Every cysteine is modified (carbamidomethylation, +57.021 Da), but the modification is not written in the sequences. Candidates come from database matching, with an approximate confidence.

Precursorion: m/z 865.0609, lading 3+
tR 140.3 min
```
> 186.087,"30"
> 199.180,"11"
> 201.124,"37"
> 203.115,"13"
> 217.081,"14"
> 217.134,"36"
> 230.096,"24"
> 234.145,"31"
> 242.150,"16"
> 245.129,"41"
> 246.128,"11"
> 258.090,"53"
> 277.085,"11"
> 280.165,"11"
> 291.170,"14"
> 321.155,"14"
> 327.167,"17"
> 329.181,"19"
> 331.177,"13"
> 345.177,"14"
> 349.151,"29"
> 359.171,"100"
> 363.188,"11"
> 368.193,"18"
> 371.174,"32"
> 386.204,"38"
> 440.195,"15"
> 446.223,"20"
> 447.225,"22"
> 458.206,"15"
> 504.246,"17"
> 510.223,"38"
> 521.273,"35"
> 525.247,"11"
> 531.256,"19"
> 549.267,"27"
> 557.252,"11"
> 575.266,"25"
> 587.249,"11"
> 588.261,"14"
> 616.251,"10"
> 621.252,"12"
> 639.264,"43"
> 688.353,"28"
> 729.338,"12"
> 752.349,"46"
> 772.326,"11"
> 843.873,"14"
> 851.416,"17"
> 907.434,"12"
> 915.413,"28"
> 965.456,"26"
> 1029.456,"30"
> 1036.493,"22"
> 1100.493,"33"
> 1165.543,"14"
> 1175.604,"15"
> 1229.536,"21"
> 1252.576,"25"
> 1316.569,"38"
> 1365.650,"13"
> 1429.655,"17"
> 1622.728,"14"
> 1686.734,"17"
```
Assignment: SLQGYPFNPCLSEANYLEM(+15.99)ESK
Confidence: near certain
Formula: C113H169N27O39S2 | Precursor error: +3.7 ppm | Explained intensity: 69% | Taxon: Caenorhabditis elegans | Residues the ladder does not order: S1-L2, P6-N8, P9-C10, S21-K22
Fragment assignments: 201.12 (b2+), 234.15 (y2+), 329.18 (b3+), 345.18 (y3-H2O+), 349.15 (int. QGY), 359.17 (int. PFN), 363.19 (y3+), 368.19 (b4-H2O+), 371.17 (int. PCL), 386.20 (b4+), 446.22 (y4-CH4SO+), 458.21 (y7++), 510.22 (y4+), 521.27 (a5+), 531.26 (b5-H2O+), 549.27 (b5+), 575.27 (y5-CH4SO+), 587.25 (int. PCLSE), 616.25 (int. PFNPC), 621.25 (y5-H2O+), 639.26 (y5+), 688.35 (y6-CH4SO+), 729.34 (int. PFNPCL), 752.35 (y6+), 843.87 (y14++), 851.42 (y7-CH4SO+), 907.43 (b8+), 915.41 (y7+), 965.46 (y8-CH4SO+), 1029.46 (y8+), 1036.49 (y9-CH4SO+), 1100.49 (y9+), 1165.54 (y10-CH4SO+), 1229.54 (y10+), 1252.58 (y11-CH4SO+), 1316.57 (y11+), 1365.65 (y12-CH4SO+), 1429.66 (y12+), 1622.73 (y14-CH4SO+), 1686.73 (y14+)

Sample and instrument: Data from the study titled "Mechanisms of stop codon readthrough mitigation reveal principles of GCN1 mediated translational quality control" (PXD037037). Species in the dataset: Caenorhabditis elegans and Homo sapiens. For digestion, trypsin was used. Instrument: Q Exactive HF, HCD.